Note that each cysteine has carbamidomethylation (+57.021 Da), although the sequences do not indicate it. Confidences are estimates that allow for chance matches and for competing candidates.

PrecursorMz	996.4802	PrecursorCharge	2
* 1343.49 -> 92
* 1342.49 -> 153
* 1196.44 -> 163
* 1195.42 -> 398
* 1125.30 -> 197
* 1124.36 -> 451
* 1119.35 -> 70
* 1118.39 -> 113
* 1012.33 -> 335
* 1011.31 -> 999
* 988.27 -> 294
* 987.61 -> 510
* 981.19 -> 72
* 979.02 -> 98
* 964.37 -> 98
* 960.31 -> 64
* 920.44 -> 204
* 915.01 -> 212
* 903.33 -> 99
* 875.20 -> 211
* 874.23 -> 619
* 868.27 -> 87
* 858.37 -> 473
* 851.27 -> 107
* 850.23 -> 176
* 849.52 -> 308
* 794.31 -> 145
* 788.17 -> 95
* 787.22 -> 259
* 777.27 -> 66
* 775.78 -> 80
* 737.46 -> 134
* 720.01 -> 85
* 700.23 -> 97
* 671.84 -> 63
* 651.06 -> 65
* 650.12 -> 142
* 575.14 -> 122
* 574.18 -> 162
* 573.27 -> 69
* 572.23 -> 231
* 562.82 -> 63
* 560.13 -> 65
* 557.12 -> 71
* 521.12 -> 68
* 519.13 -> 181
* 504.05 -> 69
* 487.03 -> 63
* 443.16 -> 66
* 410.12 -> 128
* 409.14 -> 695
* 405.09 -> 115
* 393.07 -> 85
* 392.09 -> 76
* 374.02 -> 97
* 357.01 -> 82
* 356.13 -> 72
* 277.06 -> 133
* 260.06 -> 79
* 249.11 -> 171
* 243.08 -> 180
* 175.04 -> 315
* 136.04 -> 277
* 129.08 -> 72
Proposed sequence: YLQNMFALHSSQYPHR, almost certain, 99%
Elemental formula: C90H130N26O24S; Theoretical neutral mass: 1990.9472 Da; Error: -0.7 ppm; Explained intensity: 77%; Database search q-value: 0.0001; From protein: Large ribosomal subunit protein eL6 (RpL6, Q9V9W3)
Ion assignments: 175.04 (y1+), 249.11 (a2+), 260.06 (b2-NH3+), 277.06 (b2+), 392.09 (y3-NH3+), 405.09 (b3+), 409.14 (y3+), 410.12 (y3+ iso1), 519.13 (b4+), 562.82 (y9++), 572.23 (y4+), 573.27 (y4+ iso1), 650.12 (b5+), 651.06 (b5+ iso1), 671.84 (y11++), 700.23 (y5+), 737.46 (y12++), 787.22 (y6+), 788.17 (y6+ iso1), 794.31 (y13++), 850.23 (b7-H2O+), 858.37 (y14++), 868.27 (b7+), 874.23 (y7+), 875.20 (y7+ iso1), 915.01 (y15++), 964.37 (b8-NH3+), 981.19 (b8+), 987.61 (precursor-H2O++), 988.27 (precursor-NH3++), 1011.31 (y8+), 1012.33 (y8+ iso1), 1118.39 (b9+), 1119.35 (b9+ iso1), 1124.36 (y9+), 1125.30 (y9+ iso1), 1195.42 (y10+), 1196.44 (y10+ iso1), 1342.49 (y11+), 1343.49 (y11+ iso1)

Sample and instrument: Organisms in this study: Drosophila melanogaster and Homo sapiens. Proteolysis: trypsin. Instrument | Orbitrap Fusion. Low-resolution MS/MS; allow 0.5 m/z on fragment masses.